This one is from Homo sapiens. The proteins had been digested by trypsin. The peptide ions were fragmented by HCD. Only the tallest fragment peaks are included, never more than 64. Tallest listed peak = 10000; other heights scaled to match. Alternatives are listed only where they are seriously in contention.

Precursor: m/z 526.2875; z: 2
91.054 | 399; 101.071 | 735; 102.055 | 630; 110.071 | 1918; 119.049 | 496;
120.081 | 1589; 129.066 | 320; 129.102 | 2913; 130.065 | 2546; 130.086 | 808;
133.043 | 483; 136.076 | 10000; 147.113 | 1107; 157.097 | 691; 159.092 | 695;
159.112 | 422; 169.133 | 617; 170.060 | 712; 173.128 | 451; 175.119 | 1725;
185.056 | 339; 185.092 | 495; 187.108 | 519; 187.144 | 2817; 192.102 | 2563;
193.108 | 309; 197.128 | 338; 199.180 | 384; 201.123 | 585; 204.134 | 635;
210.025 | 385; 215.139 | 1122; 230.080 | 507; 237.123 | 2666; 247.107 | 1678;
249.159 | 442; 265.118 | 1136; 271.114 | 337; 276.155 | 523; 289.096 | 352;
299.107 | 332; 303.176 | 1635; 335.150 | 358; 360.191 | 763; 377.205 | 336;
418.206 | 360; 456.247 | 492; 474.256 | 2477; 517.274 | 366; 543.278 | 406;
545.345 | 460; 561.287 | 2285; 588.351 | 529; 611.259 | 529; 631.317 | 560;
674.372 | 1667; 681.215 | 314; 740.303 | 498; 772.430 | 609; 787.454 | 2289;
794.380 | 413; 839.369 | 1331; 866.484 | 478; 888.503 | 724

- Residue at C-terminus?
  Lysine, symbol K.

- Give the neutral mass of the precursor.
  The calculation (m/z − 1.00728) × 2 returns 1050.560 Da.

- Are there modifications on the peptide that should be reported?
  No, there is none to report.

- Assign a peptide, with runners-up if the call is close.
  YTLLSPTEK - very high, 99%

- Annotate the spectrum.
  102.055 = imm(E), 129.102 = y1-H2O, 130.086 = y1-NH3, 136.076 = imm(Y), 147.113 = y1, 157.097 = int(SP-CO), 173.128 = int(LS-CO), 185.092 = int(SP), 187.144 = int(TL-CO), 197.128 = int(TL-H2O), 201.123 = int(LS), 215.139 = int(TL), 237.123 = a2, 247.107 = b2-H2O, 265.118 = b2, 276.155 = y2, 360.191 = b3-H2O, 377.205 = y3, 456.247 = y4-H2O, 474.256 = y4, 543.278 = y5-H2O, 561.287 = y5, 674.372 = y6, 787.454 = y7, 888.503 = y8

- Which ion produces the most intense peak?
  The peak at m/z 136.076 belongs to imm(Y), i.e. the immonium ion of tyrosine.

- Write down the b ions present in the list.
  b2.

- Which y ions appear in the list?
  y1, y2, y3, y4, y5, y6, y7 and y8.